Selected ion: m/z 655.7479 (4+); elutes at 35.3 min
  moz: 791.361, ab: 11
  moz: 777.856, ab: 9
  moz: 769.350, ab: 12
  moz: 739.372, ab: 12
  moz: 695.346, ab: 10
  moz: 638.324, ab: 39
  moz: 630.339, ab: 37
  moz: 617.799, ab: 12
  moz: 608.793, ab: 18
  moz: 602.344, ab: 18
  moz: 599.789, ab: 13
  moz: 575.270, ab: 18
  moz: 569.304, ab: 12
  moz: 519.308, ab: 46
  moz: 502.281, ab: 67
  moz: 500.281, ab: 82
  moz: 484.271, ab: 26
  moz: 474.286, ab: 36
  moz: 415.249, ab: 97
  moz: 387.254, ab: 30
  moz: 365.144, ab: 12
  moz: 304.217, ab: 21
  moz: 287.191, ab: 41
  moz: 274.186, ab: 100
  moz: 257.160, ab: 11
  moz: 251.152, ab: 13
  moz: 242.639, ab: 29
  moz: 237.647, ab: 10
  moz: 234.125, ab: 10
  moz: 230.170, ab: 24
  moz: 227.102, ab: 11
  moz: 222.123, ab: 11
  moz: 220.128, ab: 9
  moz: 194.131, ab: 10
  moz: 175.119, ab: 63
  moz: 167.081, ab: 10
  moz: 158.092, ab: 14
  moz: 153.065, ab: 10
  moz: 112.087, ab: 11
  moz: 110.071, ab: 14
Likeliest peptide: (+229.16)-GQSQTS(+79.97)PDHRS(+79.97)DTS(+79.97)S(+79.97)PEVR (very weak, 20%) / (+229.16)-GQSQTS(+79.97)PDHRSDT(+79.97)S(+79.97)S(+79.97)PEVR (very weak, 15%) / (+229.16)-GQSQTS(+79.97)PDHRS(+79.97)DT(+79.97)SS(+79.97)PEVR (very weak, 15%) / (+229.16)-GQSQT(+79.97)S(+79.97)PDHRSDTS(+79.97)S(+79.97)PEVR (very weak, 10%)
The doubt is over which residue is modified.
Precursor neutral mass: 2618.962 Da
Peaks accounted for (best match): imm H (110.071) | imm R-NH3 (112.087) | y1-NH3+ (158.092) | y1+ (175.119) | int(PE) (227.102) | cleaved tag (230.170) | y2-NH3+ (257.160) | y2+ (274.186) | b1+ (287.191) | a2+ (387.254) | b2+ (415.249) | a3+ (474.286) | b3-H2O+ (484.271) | y4+ (500.281) | b3+ (502.281) | y5-H3PO4+ (569.304) | a4+ (602.344) | b4+ (630.339)

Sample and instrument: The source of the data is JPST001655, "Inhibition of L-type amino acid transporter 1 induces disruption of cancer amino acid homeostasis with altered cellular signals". organism=Homo sapiens. Conditions of this sample: material: biliary tract cancer cells; strain: KKU-100; time: 15 min; extract: Fe(III)-IMAC phosphopeptide enrichment. Proteins were digested with trypsin. Acquisition was done on Q Exactive.